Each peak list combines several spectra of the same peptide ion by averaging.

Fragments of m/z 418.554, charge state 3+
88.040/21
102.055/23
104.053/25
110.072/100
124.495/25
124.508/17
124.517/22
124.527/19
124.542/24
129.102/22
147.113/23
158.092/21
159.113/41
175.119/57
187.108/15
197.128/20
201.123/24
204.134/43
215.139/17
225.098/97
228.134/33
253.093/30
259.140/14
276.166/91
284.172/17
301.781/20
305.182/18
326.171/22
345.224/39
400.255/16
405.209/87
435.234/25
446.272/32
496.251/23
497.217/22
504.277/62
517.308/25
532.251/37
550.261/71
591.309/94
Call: HSPIDLSVETR
Reliability: near certain
Runners-up: -
Mods: none
Chemical formula: C53H88N16O19
Monoisotopic mass: 1252.6412 Da
Explained intensity: 63%
Protein: 5-methyltetrahydropteroyltriglutamate--homocysteine methyltransferase (metE, P25665)
Position in protein: 327-337
Identified fragments: imm. H 110.07, b2 225.10, y5 591.31, y2 276.17, y3 405.21, b5 550.26, y4 504.28, y1 175.12, int. SV-CO 159.11, b5-H2O 532.25, b4 435.23, int. LS 201.12, imm. E 102.06, int. PID 326.17, y1-NH3 158.09, imm. D 88.04, int. SV 187.11, y2-NH3 259.14

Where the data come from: Source organism: Escherichia coli. Acquired with HCD fragmentation.